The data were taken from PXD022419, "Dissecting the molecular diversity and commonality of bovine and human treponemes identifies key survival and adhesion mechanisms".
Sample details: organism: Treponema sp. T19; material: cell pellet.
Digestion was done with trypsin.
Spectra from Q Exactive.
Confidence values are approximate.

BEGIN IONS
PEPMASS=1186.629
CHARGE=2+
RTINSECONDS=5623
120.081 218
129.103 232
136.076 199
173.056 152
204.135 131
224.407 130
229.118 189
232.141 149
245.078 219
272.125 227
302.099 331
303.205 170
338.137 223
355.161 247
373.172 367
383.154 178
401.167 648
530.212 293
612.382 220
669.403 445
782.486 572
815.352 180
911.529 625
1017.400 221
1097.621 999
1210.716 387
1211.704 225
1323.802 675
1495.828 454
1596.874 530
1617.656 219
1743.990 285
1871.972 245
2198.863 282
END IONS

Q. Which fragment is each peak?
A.
232.141,y2 +GR
612.382,y6
669.403,y7 +G
782.486,y8 +L
911.529,y9 +E
1097.621,y11 +SV
1210.716,y12 +L
1323.802,y13 +L
1495.828,y15 +GD
1596.874,y16 +T
1743.990,y17 +F
272.125,b3 +VGD
401.167,b4 +E
383.154,b4-H2O
129.103,a2
373.172,a4
173.056,int(GD)
229.118,int(EV)
245.078,int(DE)
302.099,int(GDE)
120.081,imm F

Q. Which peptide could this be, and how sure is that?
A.
1. VGDEVEFTGDLLSVELGPGLLGR [high]

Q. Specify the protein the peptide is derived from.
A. V-type ATP synthase alpha chain (atpA, A0AA87NS60, Treponema medium), residues 64 to 86.

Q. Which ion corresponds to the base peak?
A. The ion observed at m/z 1097.621 is y11. It represents the last 11 residues (SVELGPGLLGR), charge 1+.